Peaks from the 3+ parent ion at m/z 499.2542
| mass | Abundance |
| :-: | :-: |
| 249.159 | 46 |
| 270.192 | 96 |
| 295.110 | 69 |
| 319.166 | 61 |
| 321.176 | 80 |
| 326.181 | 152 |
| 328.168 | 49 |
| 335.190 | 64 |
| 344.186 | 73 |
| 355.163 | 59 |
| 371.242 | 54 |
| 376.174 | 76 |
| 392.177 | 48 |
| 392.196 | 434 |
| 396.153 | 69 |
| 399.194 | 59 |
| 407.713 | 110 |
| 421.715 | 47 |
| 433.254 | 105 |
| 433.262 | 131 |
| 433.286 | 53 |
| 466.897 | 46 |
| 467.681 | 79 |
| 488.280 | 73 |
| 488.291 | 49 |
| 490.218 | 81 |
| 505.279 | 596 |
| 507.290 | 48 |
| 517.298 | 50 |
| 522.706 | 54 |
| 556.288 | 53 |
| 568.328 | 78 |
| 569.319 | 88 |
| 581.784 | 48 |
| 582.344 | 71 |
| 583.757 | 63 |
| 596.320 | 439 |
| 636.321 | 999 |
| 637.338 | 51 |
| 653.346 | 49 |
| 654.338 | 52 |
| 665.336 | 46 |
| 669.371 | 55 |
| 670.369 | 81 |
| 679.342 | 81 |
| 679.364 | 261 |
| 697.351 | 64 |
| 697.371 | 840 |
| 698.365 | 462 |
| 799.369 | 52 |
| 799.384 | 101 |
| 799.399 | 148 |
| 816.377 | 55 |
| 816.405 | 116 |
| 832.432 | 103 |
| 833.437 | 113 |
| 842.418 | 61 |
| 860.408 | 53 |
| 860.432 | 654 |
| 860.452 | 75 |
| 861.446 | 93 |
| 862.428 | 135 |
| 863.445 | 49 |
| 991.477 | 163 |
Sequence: IRYYTYMIMNK
ID confidence: 0.99
Chemical formula: C69H106N16O17S2
From protein: Complement C3 (C3, Q2UVX4)
Location: 485-495
Taxon: Bos taurus
Neutral mass: 1494.741 Da
Peak labels:
| m/z | ion |
|---|---|
| 270.192 | b2+ |
| 295.110 | int YM |
| 376.174 | int MIM |
| 392.196 | y3+ |
| 421.715 | b6-H2O++ |
| 433.254 | b3+ |
| 490.218 | int MIMN |
| 505.279 | y4+ |
| 568.328 | a4+ |
| 596.320 | b4+ |
| 636.321 | y5+ |
| 669.371 | a5+ |
| 679.364 | b5-H2O+ |
| 697.371 | b5+ |
| 799.384 | y6+ |
| 832.432 | a6+ |
| 842.418 | b6-H2O+ |
| 860.432 | b6+ |
| 991.477 | b7+ |

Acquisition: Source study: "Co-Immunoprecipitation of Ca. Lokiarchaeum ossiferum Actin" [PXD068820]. The sample material stems from Candidatus Lokiarchaeum ossiferum. Sample details: material: formaldehyde-crosslinked cell lysate; treatment: IgG beads (control); extract: immunoprecipitation, on-bead digest. Peptides were generated by digestion with trypsin. Spectrometer: timsTOF HT.